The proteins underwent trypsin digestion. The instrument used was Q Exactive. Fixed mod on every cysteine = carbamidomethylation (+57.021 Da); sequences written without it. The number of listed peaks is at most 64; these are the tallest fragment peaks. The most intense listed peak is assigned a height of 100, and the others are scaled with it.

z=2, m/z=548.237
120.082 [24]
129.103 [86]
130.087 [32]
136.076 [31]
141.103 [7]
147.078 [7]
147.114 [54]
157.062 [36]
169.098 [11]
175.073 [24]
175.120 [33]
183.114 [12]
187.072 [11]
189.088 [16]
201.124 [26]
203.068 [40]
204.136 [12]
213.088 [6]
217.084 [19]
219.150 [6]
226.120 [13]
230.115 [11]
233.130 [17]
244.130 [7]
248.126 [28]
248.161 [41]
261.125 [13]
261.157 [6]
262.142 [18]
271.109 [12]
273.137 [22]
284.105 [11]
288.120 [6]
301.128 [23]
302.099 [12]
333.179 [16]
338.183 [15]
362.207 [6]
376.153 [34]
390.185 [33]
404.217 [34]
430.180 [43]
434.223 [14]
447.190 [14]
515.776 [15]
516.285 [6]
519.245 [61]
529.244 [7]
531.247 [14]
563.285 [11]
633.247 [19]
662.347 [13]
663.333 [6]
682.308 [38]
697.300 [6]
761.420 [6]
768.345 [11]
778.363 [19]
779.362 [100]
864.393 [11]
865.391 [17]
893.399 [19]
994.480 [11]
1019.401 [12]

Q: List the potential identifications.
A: SDNPYDAADK
Reliability: 0.99
Competing matches: n/a

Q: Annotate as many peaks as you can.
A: 129.103 y1-H2O, 130.087 y1-NH3, 136.076 imm. Y, 147.114 y1, 175.073 a2, 203.068 b2, 244.130 y2-H2O, 262.142 y2, 333.179 y3, 376.153 int PYD, 390.185 y7^2, 404.217 y4, 447.190 int PYDA, 519.245 y5, 682.308 y6, 779.362 y7, 893.399 y8

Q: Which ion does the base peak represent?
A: For m/z 779.362, the assignment is y7: the last 7 residues (PYDAADK), charge 1+.

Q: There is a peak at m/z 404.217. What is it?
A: What appears at m/z 404.217 is y4, namely the last 4 residues (AADK), charge 1+.